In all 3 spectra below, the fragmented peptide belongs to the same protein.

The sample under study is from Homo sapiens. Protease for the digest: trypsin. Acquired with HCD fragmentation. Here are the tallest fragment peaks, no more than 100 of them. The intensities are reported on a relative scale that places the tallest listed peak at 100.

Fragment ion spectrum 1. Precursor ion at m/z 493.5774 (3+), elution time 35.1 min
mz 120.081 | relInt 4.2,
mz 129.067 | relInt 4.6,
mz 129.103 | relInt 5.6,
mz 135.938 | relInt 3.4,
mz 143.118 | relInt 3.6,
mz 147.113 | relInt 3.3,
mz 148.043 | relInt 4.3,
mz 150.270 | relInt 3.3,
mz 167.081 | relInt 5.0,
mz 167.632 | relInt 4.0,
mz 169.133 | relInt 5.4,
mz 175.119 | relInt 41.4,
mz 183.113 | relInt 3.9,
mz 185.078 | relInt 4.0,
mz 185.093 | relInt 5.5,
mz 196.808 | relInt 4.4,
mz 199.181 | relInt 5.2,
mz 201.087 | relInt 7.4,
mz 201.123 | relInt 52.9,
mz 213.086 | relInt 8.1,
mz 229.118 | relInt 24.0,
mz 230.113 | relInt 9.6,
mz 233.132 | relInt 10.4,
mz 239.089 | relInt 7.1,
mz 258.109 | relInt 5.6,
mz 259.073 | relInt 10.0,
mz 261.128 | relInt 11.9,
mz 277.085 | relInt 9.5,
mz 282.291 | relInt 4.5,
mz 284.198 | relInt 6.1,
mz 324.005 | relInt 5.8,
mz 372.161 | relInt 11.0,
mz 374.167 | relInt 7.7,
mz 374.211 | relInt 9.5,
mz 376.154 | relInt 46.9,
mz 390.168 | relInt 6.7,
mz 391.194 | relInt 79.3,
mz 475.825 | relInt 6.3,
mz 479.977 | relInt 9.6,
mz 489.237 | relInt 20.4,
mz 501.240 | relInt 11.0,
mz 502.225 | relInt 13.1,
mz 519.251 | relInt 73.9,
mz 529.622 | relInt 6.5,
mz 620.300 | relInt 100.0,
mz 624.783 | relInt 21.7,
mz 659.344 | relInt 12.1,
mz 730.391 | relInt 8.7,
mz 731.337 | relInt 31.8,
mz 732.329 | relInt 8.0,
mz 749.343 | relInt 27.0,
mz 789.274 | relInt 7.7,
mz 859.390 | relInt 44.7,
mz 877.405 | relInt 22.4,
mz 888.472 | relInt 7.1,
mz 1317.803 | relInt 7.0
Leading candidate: VEM[Oxidation]LLGAETQSER
Confidence: 0.99
Fragment ions:
y5	620.300
y3	391.194
y4	519.251
a2	201.123
b3	376.154
y8-H2O	859.390
y1	175.119
y6-H2O	731.337
y6	749.343
b2	229.118
y8	877.405
b4	489.237
y4-NH3	502.225
b6	659.344
internal M[Oxidation]L	261.128
internal EM[Oxidation]L-H2O	372.161
y4-H2O	501.240
internal M[Oxidation]L-CO	233.132
internal EM[Oxidation]-H2O	259.073
internal TQ	230.113
internal M[Oxidation]LL	374.211
internal EM[Oxidation]	277.085
y3-NH3	374.167
internal AE	201.087
internal EM[Oxidation]L	390.168
internal LLG	284.198
internal GAE	258.109
internal GA	129.067

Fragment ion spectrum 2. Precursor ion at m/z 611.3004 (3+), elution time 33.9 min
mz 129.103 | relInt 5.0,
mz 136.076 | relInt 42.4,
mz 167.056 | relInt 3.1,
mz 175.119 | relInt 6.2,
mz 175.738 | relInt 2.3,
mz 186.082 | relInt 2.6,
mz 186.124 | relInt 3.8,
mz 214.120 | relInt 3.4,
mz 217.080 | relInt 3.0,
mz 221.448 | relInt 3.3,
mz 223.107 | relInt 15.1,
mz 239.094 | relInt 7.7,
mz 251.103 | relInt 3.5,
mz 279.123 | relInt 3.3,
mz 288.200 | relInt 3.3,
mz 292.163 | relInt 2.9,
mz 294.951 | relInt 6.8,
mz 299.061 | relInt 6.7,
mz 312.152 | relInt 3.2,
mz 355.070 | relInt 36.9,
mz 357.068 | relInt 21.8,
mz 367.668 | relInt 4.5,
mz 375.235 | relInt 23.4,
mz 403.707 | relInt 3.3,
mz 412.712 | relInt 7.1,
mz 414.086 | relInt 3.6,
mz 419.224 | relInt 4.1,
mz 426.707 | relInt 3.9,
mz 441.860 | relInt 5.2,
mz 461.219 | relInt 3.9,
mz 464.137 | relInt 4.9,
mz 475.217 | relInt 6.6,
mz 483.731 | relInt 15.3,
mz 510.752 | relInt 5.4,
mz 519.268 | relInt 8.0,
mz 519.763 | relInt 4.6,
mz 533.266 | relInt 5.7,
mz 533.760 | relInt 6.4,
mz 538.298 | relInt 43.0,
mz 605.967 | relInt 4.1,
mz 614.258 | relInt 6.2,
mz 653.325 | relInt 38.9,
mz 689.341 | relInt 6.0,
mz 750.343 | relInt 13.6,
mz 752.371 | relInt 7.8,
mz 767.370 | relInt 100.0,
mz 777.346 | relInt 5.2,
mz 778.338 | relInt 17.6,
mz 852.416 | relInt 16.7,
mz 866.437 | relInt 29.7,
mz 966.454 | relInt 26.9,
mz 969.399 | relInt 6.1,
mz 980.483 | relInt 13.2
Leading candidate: KKSEESYNVNDYSLR
Confidence: 0.99
Fragment ions:
y6	767.370
y4	538.298
imm. Y	136.076
y5	653.325
y7	866.437
b8	966.454
y3	375.235
b7	852.416
b8^2	483.731
internal SY-CO	223.107
y6-NH3	750.343
y8	980.483
b8-NH3^2	475.217
y1	175.119
b6	689.341
b9^2	533.266
b2^2	129.103
b7^2	426.707
internal NV-CO	186.124
internal SY	251.103
internal NV	214.120
y2	288.200
internal SE	217.080

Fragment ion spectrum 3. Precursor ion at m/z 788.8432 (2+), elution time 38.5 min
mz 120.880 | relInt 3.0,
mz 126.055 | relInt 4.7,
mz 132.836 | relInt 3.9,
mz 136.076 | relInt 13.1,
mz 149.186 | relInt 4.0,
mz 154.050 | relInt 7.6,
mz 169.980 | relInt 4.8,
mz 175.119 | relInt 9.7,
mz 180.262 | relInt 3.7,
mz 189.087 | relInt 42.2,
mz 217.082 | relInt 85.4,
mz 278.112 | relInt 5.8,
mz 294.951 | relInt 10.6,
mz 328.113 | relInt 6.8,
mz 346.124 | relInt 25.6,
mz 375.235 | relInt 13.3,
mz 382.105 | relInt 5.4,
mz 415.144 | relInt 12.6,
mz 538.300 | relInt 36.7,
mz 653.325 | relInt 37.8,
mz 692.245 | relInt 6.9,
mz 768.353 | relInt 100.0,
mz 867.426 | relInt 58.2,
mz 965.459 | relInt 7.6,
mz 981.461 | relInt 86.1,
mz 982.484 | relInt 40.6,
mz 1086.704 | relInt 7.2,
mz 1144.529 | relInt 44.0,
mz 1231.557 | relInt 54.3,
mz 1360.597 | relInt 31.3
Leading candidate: SEESYNVN[Deamidated]DYSLR
Confidence: 0.99
Fragment ions:
y6	768.353
y8	981.461
b2	217.082
y7	867.426
y10	1231.557
y9	1144.529
a2	189.087
y5	653.325
y4	538.300
y11	1360.597
b3	346.124
y3	375.235
imm. Y	136.076
b4-H2O	415.144
y1	175.119
b6-H2O	692.245
b3-H2O	328.113
internal YN	278.112

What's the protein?
Rho guanine nucleotide exchange factor 26 (ARHGEF26, Q96DR7).

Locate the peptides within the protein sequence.
KKSEESYNVNDYSLR (695-709), SEESYNVNDYSLR (697-709), VEMLLGAETQSER (758-770).

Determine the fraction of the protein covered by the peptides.
That is 28 of 871 residues, so 3%.